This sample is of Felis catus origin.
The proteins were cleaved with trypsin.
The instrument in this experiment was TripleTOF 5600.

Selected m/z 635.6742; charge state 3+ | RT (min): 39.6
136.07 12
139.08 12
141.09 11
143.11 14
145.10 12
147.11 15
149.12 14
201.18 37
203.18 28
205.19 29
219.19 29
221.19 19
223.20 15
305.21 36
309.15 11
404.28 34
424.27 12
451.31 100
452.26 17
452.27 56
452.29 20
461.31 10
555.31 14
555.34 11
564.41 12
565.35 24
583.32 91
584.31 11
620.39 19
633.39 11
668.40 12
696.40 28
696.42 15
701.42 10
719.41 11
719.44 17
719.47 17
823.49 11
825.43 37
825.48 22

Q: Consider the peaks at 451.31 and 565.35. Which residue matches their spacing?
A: The observed gap, 114.04, agrees with the residue mass of asparagine (N), 114.04.

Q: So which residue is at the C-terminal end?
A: K, lysine.

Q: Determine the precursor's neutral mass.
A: By the relation M = (m/z − 1.00728) × 3, M is 1904.001 Da.

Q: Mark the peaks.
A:
451.31,y1 +K(itraq8)
565.35,y2 +N
452.27,b1 +(itraq8)-F
583.32,b2 +M
696.40,b3 +I
825.43,b4 +E
424.27,a1
555.31,a2
668.40,a3
305.21,whole tag

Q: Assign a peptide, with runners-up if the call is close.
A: (itraq8)-FMIELDGTENK(itraq8) (99%)